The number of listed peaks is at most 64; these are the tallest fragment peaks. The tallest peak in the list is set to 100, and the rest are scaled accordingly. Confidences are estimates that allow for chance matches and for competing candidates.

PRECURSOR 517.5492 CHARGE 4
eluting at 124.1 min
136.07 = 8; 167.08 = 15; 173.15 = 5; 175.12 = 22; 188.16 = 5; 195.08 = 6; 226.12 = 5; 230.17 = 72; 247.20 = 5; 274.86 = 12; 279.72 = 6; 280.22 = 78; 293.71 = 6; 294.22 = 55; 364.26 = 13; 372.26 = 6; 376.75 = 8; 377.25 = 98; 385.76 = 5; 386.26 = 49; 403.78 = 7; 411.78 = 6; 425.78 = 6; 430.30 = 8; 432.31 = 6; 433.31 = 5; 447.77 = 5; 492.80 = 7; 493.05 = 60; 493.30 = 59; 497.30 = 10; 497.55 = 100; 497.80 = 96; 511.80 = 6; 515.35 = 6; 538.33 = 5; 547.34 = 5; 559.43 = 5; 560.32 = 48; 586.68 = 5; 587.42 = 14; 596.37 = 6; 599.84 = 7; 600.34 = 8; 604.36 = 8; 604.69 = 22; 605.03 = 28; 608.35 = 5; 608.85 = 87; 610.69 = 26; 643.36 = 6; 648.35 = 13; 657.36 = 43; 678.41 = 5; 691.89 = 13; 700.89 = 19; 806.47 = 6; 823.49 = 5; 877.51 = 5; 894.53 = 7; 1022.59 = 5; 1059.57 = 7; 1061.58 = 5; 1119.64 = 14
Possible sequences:
- [TMT6plex]-K[TMT6plex]PS[Phospho]PPQAGAYK[TMT6plex]R (very high, 99%)
Molecular formula: C82[13C]12H155N21[15N]3O25P | Bonds covered: 7 of 11 | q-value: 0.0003 | Measured neutral mass: 2066.168 Da | Order not fixed by the main ion series: P2-S3, G8-K11
Matched peaks:
- 175.12: y1
- 823.49: y5
- 894.53: y6
- 447.77: y6(2+)
- 1022.59: y7
- 511.80: y7(2+)
- 1119.64: y8
- 560.32: y8(2+)
- 608.85: y9(2+)
- 587.42: b1
- 294.22: b1(2+)
- 515.35: y2-NH3
- 678.41: y3-NH3
- 806.47: y5-NH3
- 877.51: y6-NH3
- 600.34: y9-NH3(2+)
- 643.36: y10-H3PO4(2+)
- 691.89: y11-H3PO4(2+)
- 377.25: b3-H3PO4(2+)
- 425.78: b4-H3PO4(2+)
- 538.33: b6-H3PO4(2+)
- 559.43: a1
- 493.05: precursor-H3PO4(4+)
- 136.07: immonium Y
- 230.17: tag ion
- 493.30: precursor-H3PO4(4+)+i

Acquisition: Source species: Chlamydomonas reinhardtii. The sample: method: TMT 6-plex, Q Exactive Plus. The proteins were cleaved with trypsin. Frag. method: HCD.